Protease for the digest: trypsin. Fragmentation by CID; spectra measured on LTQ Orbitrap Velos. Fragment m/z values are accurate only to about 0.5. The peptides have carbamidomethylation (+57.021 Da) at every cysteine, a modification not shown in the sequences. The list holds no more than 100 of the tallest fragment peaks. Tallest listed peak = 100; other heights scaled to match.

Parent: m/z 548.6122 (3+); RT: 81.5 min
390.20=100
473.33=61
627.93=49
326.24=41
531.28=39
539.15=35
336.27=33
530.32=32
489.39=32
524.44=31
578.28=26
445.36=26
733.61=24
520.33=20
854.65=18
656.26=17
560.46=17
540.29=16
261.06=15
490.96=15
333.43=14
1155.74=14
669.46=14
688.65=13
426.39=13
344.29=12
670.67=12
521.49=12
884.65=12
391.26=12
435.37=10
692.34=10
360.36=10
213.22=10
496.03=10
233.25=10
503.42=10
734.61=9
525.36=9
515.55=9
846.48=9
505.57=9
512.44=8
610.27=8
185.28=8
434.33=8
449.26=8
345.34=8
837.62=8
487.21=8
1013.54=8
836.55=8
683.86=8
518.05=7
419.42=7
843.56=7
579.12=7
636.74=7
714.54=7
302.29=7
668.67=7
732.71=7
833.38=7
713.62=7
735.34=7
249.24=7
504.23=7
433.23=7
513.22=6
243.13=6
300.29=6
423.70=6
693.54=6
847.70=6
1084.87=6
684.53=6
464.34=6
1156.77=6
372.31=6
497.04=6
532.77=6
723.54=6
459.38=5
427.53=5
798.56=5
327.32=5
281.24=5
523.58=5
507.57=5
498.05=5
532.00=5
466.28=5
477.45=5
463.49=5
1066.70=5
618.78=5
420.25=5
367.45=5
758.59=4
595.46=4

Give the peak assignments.
y3	333.43
y4	390.20
y5	489.39
y6	560.46
y8	688.65
b8	843.56
b10	1013.54
b12	1155.74
b12++	578.28
b13++	627.93
b5-H2O	524.44
b6-H2O	595.46
a3	344.29
y4 13C	391.26
b5-H2O 13C	525.36
b12 13C	1156.77

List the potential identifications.
- EIEGLADDLGAAVGASR (0.99)

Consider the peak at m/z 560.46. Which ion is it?
The signal at m/z 560.46 is annotated y6: the last 6 residues (AVGASR), charge 1+.

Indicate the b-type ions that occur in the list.
b8, b10, b12 and b13.